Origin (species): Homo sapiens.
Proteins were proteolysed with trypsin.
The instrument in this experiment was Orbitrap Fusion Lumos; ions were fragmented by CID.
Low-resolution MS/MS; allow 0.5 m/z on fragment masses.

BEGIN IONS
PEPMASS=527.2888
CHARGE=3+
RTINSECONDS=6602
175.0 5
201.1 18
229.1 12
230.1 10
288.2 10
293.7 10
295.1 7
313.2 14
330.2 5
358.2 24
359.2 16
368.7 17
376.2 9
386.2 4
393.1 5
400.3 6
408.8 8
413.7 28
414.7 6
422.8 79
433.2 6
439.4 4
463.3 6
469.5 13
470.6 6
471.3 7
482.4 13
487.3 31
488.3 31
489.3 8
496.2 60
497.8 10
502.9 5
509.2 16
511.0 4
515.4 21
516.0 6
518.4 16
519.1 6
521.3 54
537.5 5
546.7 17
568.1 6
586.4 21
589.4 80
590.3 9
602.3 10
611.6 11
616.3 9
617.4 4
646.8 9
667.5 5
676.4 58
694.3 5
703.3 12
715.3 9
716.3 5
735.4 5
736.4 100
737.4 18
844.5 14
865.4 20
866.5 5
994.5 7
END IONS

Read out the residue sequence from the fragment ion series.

The neutral mass is 1578.845 Da for the 3+ precursor at m/z 527.2888.

Reading from the C-terminal end, the y series starts at water plus a proton (19.018):
y1 175.0: +156.0 = R
y2 288.2: +113.2 = L/I
y3 359.2: +71.0 = A
y4 488.3: +129.1 = E
y5 589.4: +101.1 = T
y6 736.4: +147.0 = F
y7 865.4: +129.0 = E
y8 994.5: +129.1 = E
From the last y ion to the intact peptide (MH+): 585.4 = residues left unassigned

b series read N-terminus first; origin at a proton (1.007):
b2 229.1: +228.1 = a gap (could be D + L/I, or E + V, or M + P, or N + N, in either order)
b3 586.4: +357.3 = K(+229.16)
b4 715.3: +128.9 = E
b5 844.5: +129.2 = E

Reading, N- to C-terminus: [228.1]K[TMT6plex]EEFTEALR (unresolved stretches are given as masses). Leu and Ile weigh the same, so both are written L.

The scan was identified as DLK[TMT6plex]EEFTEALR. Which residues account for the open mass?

Gap 228.1 -> DL (228.111)
Calculated mass 1578.846 Da; observed 1578.845 Da.

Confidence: very strong, 99%
Peak labels:
y6: 736.4
y5: 589.4
b5²⁺: 422.8
b6²⁺: 496.2
y9²⁺: 676.4
precursor-H2O³⁺: 521.3
b6-H2O²⁺: 487.3
y4: 488.3
b5-H2O²⁺: 413.7
b4²⁺: 358.2
b3: 586.4
y7: 865.4
y6+i: 737.4
a2: 201.1
b7²⁺: 546.7
y6²⁺: 368.7
y3: 359.2
b5: 844.5
b10²⁺: 703.3
b2: 229.1
b8²⁺: 611.6
y8²⁺: 497.8
b8-H2O²⁺: 602.3
y2: 288.2
b3²⁺: 293.7
b4: 715.3
y5+i: 590.3
b9²⁺: 646.8
y4+i: 489.3
y5²⁺: 295.1
y8: 994.5
y7²⁺: 433.2
y7+i: 866.5
b4+i: 716.3
b10-H2O²⁺: 694.3
y1: 175.0